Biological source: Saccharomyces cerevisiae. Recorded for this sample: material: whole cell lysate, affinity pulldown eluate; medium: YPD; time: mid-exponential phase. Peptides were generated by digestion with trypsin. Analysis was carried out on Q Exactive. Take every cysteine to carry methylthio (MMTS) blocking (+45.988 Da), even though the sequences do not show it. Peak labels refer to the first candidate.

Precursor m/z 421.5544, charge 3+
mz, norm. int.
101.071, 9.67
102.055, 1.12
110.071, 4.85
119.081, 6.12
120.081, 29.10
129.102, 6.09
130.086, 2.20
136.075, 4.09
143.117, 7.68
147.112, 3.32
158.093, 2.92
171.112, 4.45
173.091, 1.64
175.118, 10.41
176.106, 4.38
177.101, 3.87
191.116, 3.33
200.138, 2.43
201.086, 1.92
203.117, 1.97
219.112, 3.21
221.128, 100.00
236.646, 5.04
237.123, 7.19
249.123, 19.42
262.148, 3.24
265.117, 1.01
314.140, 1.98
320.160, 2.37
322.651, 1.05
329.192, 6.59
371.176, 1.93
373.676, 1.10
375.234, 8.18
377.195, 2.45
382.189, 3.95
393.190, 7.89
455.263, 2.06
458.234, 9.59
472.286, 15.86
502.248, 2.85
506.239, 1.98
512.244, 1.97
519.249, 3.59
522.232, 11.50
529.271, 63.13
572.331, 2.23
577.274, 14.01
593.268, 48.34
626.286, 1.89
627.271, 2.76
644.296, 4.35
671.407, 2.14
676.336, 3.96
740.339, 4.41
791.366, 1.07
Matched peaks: {"102.055": "immonium E", "120.081": "immonium F", "158.093": "y1-NH3", "175.118": "y1", "236.646": "y4++", "262.148": "y2", "314.140": "b5-NH3++", "322.651": "b5++", "375.234": "y3", "455.263": "y4-NH3", "472.286": "y4", "512.244": "b4-NH3", "529.271": "b4", "626.286": "b5-H2O", "627.271": "b5-NH3", "644.296": "b5", "791.366": "b6"}
Putative peptide: KRDEDFPLSR [near certain]
Modifications: none; Error: -0.1 ppm; Explained intensity: 32%; Backbone bonds with an ion: 6 of 9; Order not shown by the fragments: K1-E4